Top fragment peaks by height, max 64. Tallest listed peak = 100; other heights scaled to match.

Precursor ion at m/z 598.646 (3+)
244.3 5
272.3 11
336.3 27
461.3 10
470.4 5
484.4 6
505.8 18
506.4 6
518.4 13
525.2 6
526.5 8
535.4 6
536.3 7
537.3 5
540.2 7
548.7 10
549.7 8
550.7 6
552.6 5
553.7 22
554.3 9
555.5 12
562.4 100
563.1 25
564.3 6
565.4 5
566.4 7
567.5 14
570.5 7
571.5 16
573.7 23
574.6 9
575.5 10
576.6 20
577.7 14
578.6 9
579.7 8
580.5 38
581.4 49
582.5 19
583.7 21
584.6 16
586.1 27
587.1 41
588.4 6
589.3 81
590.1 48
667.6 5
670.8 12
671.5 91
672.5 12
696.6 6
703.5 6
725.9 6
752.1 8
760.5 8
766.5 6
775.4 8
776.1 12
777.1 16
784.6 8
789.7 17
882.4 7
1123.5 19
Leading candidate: AGLPDDKNQAIPIGDGGR 90%
Elemental formula: C75H124N24O27
Calculated mass: 1792.9068 Da
Share of listed intensity explained: 32%
Cleavages seen: 6 of 17
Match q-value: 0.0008
Stretches of unproven order: A1-L3, P4-D5, D6-Q9, P12-I13, G14-R18
Ion assignments:
y5: 461.3
y7 +PI: 671.5
y7++: 336.3
y8 +I: 784.6
y13++: 670.8
y15++ +PD: 777.1
y15+++: 518.4
b9++: 470.4
b10++ +A: 505.8
b11 +I: 1123.5
b11++: 562.4
b13++ +PI: 667.6
y8-H2O: 766.5
y7 M+1: 672.5

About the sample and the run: The biological material was derived from Magallana gigas. Recorded for this sample: material: gill mitochondria. Digestion enzyme: trypsin. The peptide ions were fragmented by CID. Expect fragment mass errors of up to 0.5 m/z.